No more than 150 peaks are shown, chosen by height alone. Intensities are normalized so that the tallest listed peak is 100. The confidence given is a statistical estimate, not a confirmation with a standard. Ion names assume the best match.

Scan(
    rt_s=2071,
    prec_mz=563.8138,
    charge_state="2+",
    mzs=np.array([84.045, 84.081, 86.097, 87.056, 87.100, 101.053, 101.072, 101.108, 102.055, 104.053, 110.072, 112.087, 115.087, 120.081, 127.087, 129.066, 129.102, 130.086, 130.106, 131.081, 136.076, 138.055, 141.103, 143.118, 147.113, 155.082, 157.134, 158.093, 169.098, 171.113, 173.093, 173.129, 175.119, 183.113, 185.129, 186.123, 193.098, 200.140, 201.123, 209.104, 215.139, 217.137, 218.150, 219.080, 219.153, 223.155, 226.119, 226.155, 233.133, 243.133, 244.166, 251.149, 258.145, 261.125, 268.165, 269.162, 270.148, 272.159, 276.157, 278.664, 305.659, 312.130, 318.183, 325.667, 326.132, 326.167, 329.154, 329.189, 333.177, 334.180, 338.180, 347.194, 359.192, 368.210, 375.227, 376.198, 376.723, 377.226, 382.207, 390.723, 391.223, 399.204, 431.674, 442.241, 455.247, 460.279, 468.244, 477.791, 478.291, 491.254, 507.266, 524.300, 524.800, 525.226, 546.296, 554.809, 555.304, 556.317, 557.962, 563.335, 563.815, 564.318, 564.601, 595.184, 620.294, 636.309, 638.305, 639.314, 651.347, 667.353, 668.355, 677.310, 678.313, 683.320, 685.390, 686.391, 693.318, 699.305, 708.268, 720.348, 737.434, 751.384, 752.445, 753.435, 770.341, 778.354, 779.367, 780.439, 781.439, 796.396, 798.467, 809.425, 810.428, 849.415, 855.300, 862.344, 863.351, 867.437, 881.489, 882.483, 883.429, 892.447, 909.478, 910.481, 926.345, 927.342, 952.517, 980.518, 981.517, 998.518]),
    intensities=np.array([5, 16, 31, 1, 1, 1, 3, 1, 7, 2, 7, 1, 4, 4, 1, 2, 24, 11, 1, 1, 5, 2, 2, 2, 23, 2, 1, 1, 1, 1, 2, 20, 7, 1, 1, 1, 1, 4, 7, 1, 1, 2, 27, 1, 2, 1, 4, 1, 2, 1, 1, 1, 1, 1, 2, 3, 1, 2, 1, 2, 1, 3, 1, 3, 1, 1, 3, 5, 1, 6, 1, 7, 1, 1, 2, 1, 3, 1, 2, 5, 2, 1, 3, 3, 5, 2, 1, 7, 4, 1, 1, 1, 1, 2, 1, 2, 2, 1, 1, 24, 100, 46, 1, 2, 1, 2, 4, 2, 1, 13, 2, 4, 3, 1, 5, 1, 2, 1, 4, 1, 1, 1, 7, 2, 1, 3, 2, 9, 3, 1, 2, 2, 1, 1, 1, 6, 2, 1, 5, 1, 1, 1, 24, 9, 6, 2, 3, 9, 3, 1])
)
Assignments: 84.045 imm(E-H2O); 84.081 imm(K-NH3); 86.097 imm(L/I); 87.100 imm(L/I) iso1; 101.072 imm(Q); 101.108 imm(K); 102.055 imm(E); 112.087 imm(R-NH3); 129.102 y_1-H2O+; 130.086 y_1-NH3+; 130.106 y_1-H2O+ iso1; 147.113 y_1+; 200.140 y_2-H2O+; 201.123 y_2-NH3+; 215.139 internal IE-CO; 218.150 y_2+; 219.153 y_2+ iso1; 226.119 internal PQ; 243.133 internal IE; 270.148 b_5++; 312.130 b_3-NH3+; 325.667 b_6-NH3++; 326.167 b_6-NH3++ iso1; 329.154 b_3+; 334.180 b_6++; 347.194 y_3+; 382.207 b_7-NH3++; 390.723 b_7++; 391.223 b_7++ iso1; 442.241 b_4+; 455.247 b_8++; 460.279 y_4+; 468.244 internal PQIE; 477.791 y_8++; 478.291 y_8++ iso1; 554.809 prec-H2O++; 555.304 prec-NH3++; 563.815 prec++; 564.318 prec++ iso1; 667.353 b_6+; 668.355 b_6+ iso1; 685.390 y_6+; 686.391 y_6+ iso1; 752.445 a_7+; 780.439 b_7+; 781.439 b_7+ iso1; 798.467 y_7+; 881.489 a_8+; 892.447 b_8-NH3+; 909.478 b_8+; 910.481 b_8+ iso1; 952.517 a_9+; 980.518 b_9+; 981.517 b_9+ iso1
Call: GDRLPQIEAK
ID confidence: 99%
Modifications: none
Monoisotopic mass: 1125.6142 Da
Share of listed intensity explained: 70%
Bonds covered: 8 of 9
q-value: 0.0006
From protein: Nif-specific regulatory protein (nifA, A0A3G8M8G2)
Position in protein: 205-214
Neutral mass: 1125.613 Da
Order not shown by the fragments: G1-D2
Probably co-isolated: MGHAGAIISATGDSAAEK (3+), giving 276.157 y_2+; 525.226 b_6+; 620.294 y_6+; 638.305 b_7+; 677.310 y_7+; 778.354 y_8+

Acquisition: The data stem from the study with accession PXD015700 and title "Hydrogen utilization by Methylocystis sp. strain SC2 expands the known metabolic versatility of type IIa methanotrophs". Taxon: Methylocystis hydrogenophila. Experimental condition: strain: SC2; material: cells. Digestion was done with trypsin. Acquisition instrument: Q Exactive.